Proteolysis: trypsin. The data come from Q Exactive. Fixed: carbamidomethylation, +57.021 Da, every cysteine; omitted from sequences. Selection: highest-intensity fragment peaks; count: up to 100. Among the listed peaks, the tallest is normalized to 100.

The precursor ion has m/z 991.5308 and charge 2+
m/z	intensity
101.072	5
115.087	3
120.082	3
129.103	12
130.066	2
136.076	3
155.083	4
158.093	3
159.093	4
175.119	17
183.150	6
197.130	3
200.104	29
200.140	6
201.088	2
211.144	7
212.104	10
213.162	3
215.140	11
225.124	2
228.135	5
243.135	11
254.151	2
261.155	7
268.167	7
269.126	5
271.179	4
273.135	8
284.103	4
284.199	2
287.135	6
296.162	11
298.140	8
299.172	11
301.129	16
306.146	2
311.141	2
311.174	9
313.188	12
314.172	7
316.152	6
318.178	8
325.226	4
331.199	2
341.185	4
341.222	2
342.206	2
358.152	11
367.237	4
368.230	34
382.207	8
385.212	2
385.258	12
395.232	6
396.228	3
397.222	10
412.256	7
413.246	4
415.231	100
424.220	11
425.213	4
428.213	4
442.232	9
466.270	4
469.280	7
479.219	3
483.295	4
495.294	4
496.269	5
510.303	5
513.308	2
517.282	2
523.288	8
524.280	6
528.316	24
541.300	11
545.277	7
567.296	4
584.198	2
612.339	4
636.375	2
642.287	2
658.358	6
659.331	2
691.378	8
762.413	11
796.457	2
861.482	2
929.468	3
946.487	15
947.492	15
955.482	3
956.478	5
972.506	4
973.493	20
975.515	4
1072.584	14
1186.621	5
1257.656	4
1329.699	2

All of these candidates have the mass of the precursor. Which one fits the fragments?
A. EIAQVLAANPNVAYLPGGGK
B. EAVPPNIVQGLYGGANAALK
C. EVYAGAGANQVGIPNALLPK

Chosen: A (EIAQVLAANPNVAYLPGGGK). Matched fragment ions of the b and y series: 16 for A, 1 for B and 0 for C.

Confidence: 90%
Labelled peaks: {"Q immonium": 101.072, "y1-18": 129.103, "Y immonium": 136.076, "internal PGG": 212.104, "a2": 215.140, "b2-18": 225.124, "b2": 243.135, "y3": 261.155, "internal LPG": 268.167, "internal PGGG": 269.126, "internal VLA": 284.199, "b3-18": 296.162, "internal AQV": 299.172, "internal PNV": 311.174, "internal IAQ": 313.188, "b3": 314.172, "y4": 318.178, "internal PNVA": 382.207, "internal IAQV": 412.256, "y5": 415.231, "b4-18": 424.220, "internal NPNV": 425.213, "b4": 442.232, "a5": 513.308, "b5-18": 523.288, "b5-17": 524.280, "y6": 528.316, "b5": 541.300, "internal PNVAY": 545.277, "b6-18": 636.375, "internal PNVAYL": 658.358, "y7": 691.378, "y8": 762.413, "b8": 796.457, "y9": 861.482, "y10": 975.515, "y11": 1072.584, "y12": 1186.621, "y13": 1257.656}